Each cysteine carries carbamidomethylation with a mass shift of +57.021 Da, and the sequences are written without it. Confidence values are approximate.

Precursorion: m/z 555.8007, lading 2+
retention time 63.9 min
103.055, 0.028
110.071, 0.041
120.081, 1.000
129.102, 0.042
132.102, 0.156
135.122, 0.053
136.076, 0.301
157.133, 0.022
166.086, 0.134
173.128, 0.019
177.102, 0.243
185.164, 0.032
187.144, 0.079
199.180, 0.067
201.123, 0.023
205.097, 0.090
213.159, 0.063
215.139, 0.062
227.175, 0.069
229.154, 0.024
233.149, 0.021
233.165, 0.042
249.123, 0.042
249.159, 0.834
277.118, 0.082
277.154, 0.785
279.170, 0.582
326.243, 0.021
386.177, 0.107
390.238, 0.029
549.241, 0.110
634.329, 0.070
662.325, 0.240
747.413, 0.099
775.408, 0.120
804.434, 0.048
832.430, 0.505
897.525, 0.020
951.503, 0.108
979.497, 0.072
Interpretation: RNDYLLGFL 99%
Modifications: none
Chemical formula: C52H79N13O14
Calculated mass: 1109.5869 Da
Precursor mass error: -0.1 ppm
Explained intensity: 87%
Cleavages seen: 6 of 8
Neutral mass: 1109.587 Da
Peak assignments: 120.08 is imm. F, 132.10 is y1, 136.08 is imm. Y, 177.10 is int. GF-CO, 199.18 is int. LL-CO, 205.10 is int. GF, 227.18 is int. LL, 249.16 is int. YL-CO, 277.15 is int. YL, 279.17 is y2, 386.18 is b3, 390.24 is int. YLL, 549.24 is b4, 634.33 is a5, 662.33 is b5, 747.41 is a6, 775.41 is b6, 804.43 is a7, 832.43 is b7, 951.50 is a8, 979.50 is b8

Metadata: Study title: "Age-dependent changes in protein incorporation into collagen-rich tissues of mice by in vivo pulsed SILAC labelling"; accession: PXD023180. Sample from Mus musculus. Experimental condition: treatment: pulsed SILAC heavy lysine diet. Digestion was done with trypsin. Fragmentation technique: HCD.